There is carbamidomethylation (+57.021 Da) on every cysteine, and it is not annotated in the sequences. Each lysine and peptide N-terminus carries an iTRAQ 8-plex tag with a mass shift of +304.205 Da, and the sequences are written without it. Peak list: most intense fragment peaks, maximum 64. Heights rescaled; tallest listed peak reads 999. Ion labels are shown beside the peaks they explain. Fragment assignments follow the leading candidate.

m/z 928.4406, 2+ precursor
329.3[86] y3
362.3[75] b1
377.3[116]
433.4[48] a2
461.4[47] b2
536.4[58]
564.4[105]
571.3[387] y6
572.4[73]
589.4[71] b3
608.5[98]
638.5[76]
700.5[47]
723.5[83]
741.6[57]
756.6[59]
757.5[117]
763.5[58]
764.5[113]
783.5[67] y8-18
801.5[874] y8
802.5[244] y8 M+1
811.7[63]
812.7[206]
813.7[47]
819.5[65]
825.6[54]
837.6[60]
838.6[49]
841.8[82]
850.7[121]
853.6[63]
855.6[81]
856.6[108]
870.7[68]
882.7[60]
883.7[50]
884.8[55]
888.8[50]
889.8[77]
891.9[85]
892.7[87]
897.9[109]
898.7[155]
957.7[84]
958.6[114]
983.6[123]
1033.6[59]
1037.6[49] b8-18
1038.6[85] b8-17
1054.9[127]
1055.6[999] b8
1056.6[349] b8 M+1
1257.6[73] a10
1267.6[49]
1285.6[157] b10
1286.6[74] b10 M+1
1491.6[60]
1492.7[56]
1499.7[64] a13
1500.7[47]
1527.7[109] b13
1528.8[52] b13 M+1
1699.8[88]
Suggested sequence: GVQAGNSDTEGGQPGR with a sodium ion in place of a proton (+21.982 Da); the site is not settled [uncertain, 40%]; another sequence or form [uncertain, 60%]

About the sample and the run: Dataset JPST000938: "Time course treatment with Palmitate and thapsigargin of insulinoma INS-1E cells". Species of origin: Rattus rattus. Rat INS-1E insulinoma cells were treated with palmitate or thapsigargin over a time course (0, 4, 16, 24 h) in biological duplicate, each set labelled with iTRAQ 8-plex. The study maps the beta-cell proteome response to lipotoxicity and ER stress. Sample details: material: INS-1E insulinoma cells; strain: INS-1E. Cleavage enzyme: trypsin. MS/MS on LTQ Orbitrap Velos, fragmentation by CID. Fragment masses are of low resolution, good to about 0.5 m/z.